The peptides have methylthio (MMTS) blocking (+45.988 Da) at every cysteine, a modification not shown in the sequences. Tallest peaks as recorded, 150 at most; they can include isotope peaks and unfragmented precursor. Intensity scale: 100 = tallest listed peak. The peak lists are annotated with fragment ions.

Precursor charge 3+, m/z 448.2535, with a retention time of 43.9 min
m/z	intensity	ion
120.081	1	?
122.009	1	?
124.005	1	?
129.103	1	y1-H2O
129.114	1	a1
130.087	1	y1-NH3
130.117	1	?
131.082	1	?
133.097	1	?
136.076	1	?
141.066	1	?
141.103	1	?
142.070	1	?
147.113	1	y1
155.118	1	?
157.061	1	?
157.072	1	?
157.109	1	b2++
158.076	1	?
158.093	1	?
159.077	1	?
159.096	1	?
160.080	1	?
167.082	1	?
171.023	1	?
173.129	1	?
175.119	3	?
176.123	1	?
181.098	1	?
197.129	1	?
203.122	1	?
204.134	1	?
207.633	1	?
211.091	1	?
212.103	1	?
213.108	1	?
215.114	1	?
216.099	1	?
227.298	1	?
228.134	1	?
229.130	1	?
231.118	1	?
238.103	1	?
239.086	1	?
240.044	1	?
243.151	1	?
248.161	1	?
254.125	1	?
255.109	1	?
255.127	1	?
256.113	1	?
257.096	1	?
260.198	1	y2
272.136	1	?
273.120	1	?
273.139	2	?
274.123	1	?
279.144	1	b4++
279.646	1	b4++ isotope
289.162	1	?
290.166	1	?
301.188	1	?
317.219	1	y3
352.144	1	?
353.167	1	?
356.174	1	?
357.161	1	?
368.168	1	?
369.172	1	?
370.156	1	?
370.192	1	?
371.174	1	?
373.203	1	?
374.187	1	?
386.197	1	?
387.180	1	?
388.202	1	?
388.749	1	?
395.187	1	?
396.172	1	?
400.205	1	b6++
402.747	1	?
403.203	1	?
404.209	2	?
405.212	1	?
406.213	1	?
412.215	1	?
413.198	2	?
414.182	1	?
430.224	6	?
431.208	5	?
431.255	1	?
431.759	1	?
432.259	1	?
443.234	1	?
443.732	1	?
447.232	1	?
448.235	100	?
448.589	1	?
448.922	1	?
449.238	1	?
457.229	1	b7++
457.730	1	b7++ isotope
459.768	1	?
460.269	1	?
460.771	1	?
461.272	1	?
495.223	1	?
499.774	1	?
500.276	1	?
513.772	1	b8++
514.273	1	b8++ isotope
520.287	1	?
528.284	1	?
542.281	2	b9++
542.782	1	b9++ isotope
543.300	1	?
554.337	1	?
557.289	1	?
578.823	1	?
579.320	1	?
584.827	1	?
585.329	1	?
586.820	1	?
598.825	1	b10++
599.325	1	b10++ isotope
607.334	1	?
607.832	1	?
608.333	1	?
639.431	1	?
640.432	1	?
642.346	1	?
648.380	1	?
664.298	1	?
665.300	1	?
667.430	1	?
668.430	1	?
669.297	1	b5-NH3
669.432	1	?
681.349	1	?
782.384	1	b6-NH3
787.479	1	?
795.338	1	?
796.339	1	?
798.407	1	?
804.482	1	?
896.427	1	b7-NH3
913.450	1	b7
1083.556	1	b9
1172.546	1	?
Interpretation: RREDELNIGLK [0.99]
Neutral mass: 1341.739 Da

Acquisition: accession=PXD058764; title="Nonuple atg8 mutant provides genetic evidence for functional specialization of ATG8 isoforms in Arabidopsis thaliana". The sample analysed here came from Arabidopsis thaliana. Cleaved with trypsin. The mass spectrometer used was Orbitrap Exploris 480, with HCD as the fragmentation method.